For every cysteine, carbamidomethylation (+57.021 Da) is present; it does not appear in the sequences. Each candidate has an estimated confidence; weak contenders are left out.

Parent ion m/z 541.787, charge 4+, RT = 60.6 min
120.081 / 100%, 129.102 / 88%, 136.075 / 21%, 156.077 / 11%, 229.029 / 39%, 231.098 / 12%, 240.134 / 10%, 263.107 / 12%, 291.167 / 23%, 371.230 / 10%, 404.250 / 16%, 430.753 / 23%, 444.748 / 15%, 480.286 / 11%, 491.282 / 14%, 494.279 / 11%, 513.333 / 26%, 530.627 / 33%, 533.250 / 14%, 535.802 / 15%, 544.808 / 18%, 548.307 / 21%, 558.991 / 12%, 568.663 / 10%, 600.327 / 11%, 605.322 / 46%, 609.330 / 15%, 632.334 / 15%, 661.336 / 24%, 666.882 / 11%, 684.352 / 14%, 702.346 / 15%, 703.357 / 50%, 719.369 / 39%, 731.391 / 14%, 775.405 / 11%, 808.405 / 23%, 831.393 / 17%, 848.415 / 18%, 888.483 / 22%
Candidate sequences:
  KQKGADFLVTEVENGGSLGSK [0.99]
PTMs: none; Molecular formula: C93H154N26O33; Calculated monoisotopic mass: 2163.1172 Da; Intensity explained: 59%; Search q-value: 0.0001; From protein: Pyruvate kinase PKM (PKM, P14618); Location: 186-206; Protein's organism: Homo sapiens; Precursor neutral mass: 2163.119 Da
Peak annotations:
- 291.17: y3
- 404.25: y4
- 491.28: y5
- 548.31: y6
- 605.32: y7
- 719.37: y8
- 848.42: y9
- 775.41: b7
- 888.48: b8
- 444.75: b8++
- 494.28: b9++
- 544.81: b10++
- 609.33: b11++
- 129.10: y1-H2O
- 702.35: y8-NH3
- 831.39: y9-NH3
- 240.13: b2-NH3
- 120.08: b2-H2O++
- 535.80: b10-H2O++
- 600.33: b11-H2O++
- 231.10: TE internal

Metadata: Sample from Homo sapiens. Experimental condition: material: frontal cortex; clinical group: Alzheimer's disease. The proteins were cleaved with Lys-N. The mass spectrometer used was Orbitrap Eclipse, with HCD as the fragmentation method.